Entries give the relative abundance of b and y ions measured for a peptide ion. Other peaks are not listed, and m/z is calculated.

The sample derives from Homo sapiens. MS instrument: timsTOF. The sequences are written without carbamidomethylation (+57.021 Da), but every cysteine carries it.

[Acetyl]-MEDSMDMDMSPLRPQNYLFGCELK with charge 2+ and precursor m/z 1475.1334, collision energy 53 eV
```text
m=1581.605 i=50.98 [b(13)]
m=1368.662 i=75.49 [y(11)]
m=997.295 i=63.72 [b(8)]
m=636.200 i=100.00 [b(5)]
m=389.239 i=34.30 [y(3)]
```

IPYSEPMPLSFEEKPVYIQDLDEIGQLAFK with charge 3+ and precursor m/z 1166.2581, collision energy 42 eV
```text
m=1602.297 i=62.94 [b(28)++]
m=1454.246 i=39.16 [y(25)++]
m=1361.154 i=28.66 [b(23)++]
m=1191.615 i=55.22 [y(20)++]
m=1125.064 i=100.00 [b(19)++]
m=590.282 i=76.22 [b(5)]
```

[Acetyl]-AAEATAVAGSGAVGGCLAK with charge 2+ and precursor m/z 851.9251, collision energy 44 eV
```text
m=1389.715 i=21.01 [y(16)]
m=1318.678 i=21.92 [y(15)]
m=1217.631 i=15.06 [y(14)]
m=1146.594 i=51.61 [y(13)]
m=1098.543 i=25.56 [b(13)]
m=1047.525 i=51.61 [y(12)]
m=999.474 i=42.92 [b(12)]
m=976.488 i=93.60 [y(11)]
m=928.437 i=19.18 [b(11)]
m=919.467 i=62.55 [y(10)]
m=832.435 i=73.97 [y(9)]
m=784.384 i=36.08 [b(9)]
m=775.413 i=36.99 [y(8)]
m=727.362 i=48.85 [b(8)]
m=704.376 i=55.27 [y(7)]
m=656.325 i=47.02 [b(7)]
m=605.308 i=93.16 [y(6)]
m=557.257 i=100.00 [b(6)]
m=548.286 i=32.42 [y(5)]
m=491.265 i=47.49 [y(4)]
m=486.219 i=65.77 [b(5)]
m=385.172 i=31.52 [b(4)]
m=331.234 i=40.65 [y(3)]
m=314.135 i=34.25 [b(3)]
m=218.150 i=22.83 [y(2)]
```

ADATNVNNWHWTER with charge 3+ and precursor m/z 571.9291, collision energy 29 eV
```text
m=1355.624 i=6.43 [y(10)]
m=1241.581 i=13.49 [y(9)]
m=1142.513 i=9.13 [y(8)]
m=1028.470 i=19.09 [y(7)]
m=986.433 i=6.02 [b(9)]
m=914.427 i=34.86 [y(6)]
m=821.871 i=9.13 [y(13)++]
m=800.353 i=12.87 [b(8)]
m=764.358 i=89.01 [y(12)++]
m=728.839 i=50.20 [y(11)++]
m=728.347 i=73.63 [y(5)]
m=678.316 i=100.00 [y(10)++]
m=621.294 i=91.31 [y(9)++]
m=591.289 i=41.09 [y(4)]
m=572.267 i=30.91 [b(6)]
m=571.760 i=96.29 [y(8)++]
m=514.738 i=34.23 [y(7)++]
m=473.199 i=35.28 [b(5)]
m=457.717 i=22.62 [y(6)++]
m=405.209 i=34.45 [y(3)]
m=364.677 i=23.03 [y(5)++]
m=359.156 i=25.32 [b(4)]
m=304.162 i=22.20 [y(2)]
m=258.108 i=18.26 [b(3)]
```

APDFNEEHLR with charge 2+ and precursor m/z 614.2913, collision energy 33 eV
```text
m=1156.538 i=15.16 [y(9)]
m=1059.485 i=30.81 [y(8)]
m=1053.464 i=22.75 [b(9)]
m=944.458 i=49.29 [y(7)]
m=797.390 i=61.13 [y(6)]
m=683.347 i=48.34 [y(5)]
m=554.305 i=39.33 [y(4)]
m=545.235 i=24.65 [b(5)]
m=431.193 i=29.39 [b(4)]
m=425.262 i=100.00 [y(3)]
m=288.203 i=30.32 [y(2)]
m=284.124 i=81.05 [b(3)]
```

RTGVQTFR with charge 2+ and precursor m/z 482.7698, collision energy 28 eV
```text
m=808.431 i=74.56 [y(7)]
m=790.421 i=57.47 [b(7)]
m=707.383 i=52.64 [y(6)]
m=650.362 i=41.67 [y(5)]
m=643.352 i=24.56 [b(6)]
m=551.294 i=42.99 [y(4)]
m=542.305 i=33.76 [b(5)]
m=423.235 i=35.08 [y(3)]
m=414.246 i=100.00 [b(4)]
m=322.187 i=63.57 [y(2)]
```

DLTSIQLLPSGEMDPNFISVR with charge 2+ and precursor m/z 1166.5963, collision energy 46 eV
```text
m=1561.768 i=14.97 [y(14)]
m=1448.684 i=65.28 [y(13)]
m=1264.599 i=21.09 [y(11)]
m=1254.658 i=56.45 [b(12)]
m=1125.615 i=37.43 [b(11)]
m=1078.535 i=21.09 [y(9)]
m=981.562 i=61.91 [b(9)]
m=947.495 i=44.21 [y(8)]
m=884.509 i=100.00 [b(8)]
m=832.468 i=36.74 [y(7)]
m=771.425 i=74.85 [b(7)]
m=735.415 i=40.14 [y(6)]
m=658.341 i=93.21 [b(6)]
m=621.372 i=59.18 [y(5)]
m=530.282 i=91.85 [b(5)]
m=361.219 i=31.30 [y(3)]
m=330.166 i=45.58 [b(3)]
```

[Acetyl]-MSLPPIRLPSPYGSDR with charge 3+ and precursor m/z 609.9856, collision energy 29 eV
```text
m=878.400 i=50.29 [y(8)]
m=784.433 i=100.00 [y(14)++]
m=727.891 i=34.64 [y(13)++]
m=496.246 i=39.11 [y(9)++]
m=439.704 i=34.08 [y(8)++]
m=374.174 i=32.40 [b(3)]
m=261.090 i=62.01 [b(2)]
```

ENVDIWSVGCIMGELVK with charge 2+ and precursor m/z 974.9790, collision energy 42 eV
```text
m=1606.797 i=33.79 [y(14)]
m=1378.686 i=41.38 [y(12)]
m=1192.606 i=33.11 [y(11)]
m=1160.504 i=39.99 [b(10)]
m=1105.574 i=17.93 [y(10)]
m=1006.506 i=72.41 [y(9)]
m=1000.473 i=37.94 [b(9)]
m=949.485 i=37.94 [y(8)]
m=943.452 i=70.36 [b(8)]
m=844.384 i=60.01 [b(7)]
m=789.454 i=18.62 [y(7)]
m=757.352 i=26.90 [b(6)]
m=676.370 i=52.39 [y(6)]
m=571.272 i=39.31 [b(5)]
m=545.329 i=100.00 [y(5)]
m=488.308 i=46.22 [y(4)]
m=458.188 i=48.97 [b(4)]
m=359.265 i=67.58 [y(3)]
m=343.161 i=44.14 [b(3)]
m=244.093 i=88.96 [b(2)]
```

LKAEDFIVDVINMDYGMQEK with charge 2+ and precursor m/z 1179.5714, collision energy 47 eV
```text
m=1327.602 i=49.05 [y(11)]
m=1243.693 i=52.83 [b(11)]
m=1228.534 i=43.41 [y(10)]
m=1130.609 i=54.74 [b(10)]
m=1031.541 i=48.12 [b(9)]
m=1001.407 i=88.67 [y(8)]
m=916.514 i=62.26 [b(8)]
m=870.366 i=38.67 [y(7)]
m=817.445 i=85.84 [b(7)]
m=755.339 i=62.26 [y(6)]
m=704.361 i=29.25 [b(6)]
m=592.276 i=30.20 [y(5)]
m=557.293 i=100.00 [b(5)]
m=442.266 i=30.20 [b(4)]
m=404.214 i=60.40 [y(3)]
```

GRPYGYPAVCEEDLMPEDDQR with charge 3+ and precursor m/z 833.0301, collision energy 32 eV
```text
m=1118.478 i=47.80 [y(9)]
m=1003.451 i=88.96 [y(8)]
m=961.489 i=42.65 [b(9)]
m=890.367 i=61.77 [y(7)]
m=869.882 i=100.00 [b(15)++]
m=804.362 i=39.70 [b(14)++]
m=759.327 i=52.20 [y(6)]
m=694.331 i=30.15 [b(6)]
m=662.274 i=41.19 [y(5)]
m=445.687 i=100.00 [y(7)++]
m=431.714 i=48.54 [b(8)++]
```

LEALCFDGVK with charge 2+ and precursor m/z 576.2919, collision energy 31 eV
```text
m=1038.492 i=20.06 [y(9)]
m=909.450 i=100.00 [y(8)]
m=838.413 i=42.02 [y(7)]
m=725.329 i=88.33 [y(6)]
m=587.286 i=23.30 [b(5)]
m=565.298 i=11.93 [y(5)]
m=427.255 i=25.46 [b(4)]
m=418.230 i=27.64 [y(4)]
m=314.171 i=26.03 [b(3)]
m=303.203 i=59.91 [y(3)]
m=243.134 i=29.54 [b(2)]
```

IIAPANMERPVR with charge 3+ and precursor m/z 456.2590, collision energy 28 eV
```text
m=1069.557 i=9.33 [y(9)]
m=972.504 i=16.85 [y(8)]
m=901.467 i=5.87 [y(7)]
m=787.424 i=10.83 [y(6)]
m=711.386 i=16.99 [b(7)]
m=656.384 i=11.58 [y(5)]
m=627.343 i=64.21 [y(11)++]
m=580.345 i=9.63 [b(6)]
m=570.801 i=100.00 [y(10)++]
m=535.282 i=77.73 [y(9)++]
m=527.341 i=4.96 [y(4)]
m=486.756 i=17.59 [y(8)++]
m=466.302 i=13.38 [b(5)]
m=451.237 i=21.51 [y(7)++]
m=394.216 i=18.49 [y(6)++]
m=371.240 i=23.75 [y(3)]
m=227.175 i=10.38 [b(2)]
```

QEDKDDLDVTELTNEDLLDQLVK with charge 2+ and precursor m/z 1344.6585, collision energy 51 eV
```text
m=1630.853 i=31.81 [y(14)]
m=1400.763 i=26.37 [y(12)]
m=1287.679 i=25.46 [y(11)]
m=959.395 i=91.80 [b(8)]
m=943.546 i=38.18 [y(8)]
m=828.519 i=67.29 [y(7)]
m=731.284 i=60.89 [b(6)]
m=616.257 i=100.00 [b(5)]
m=602.351 i=45.46 [y(5)]
m=487.324 i=79.98 [y(4)]
```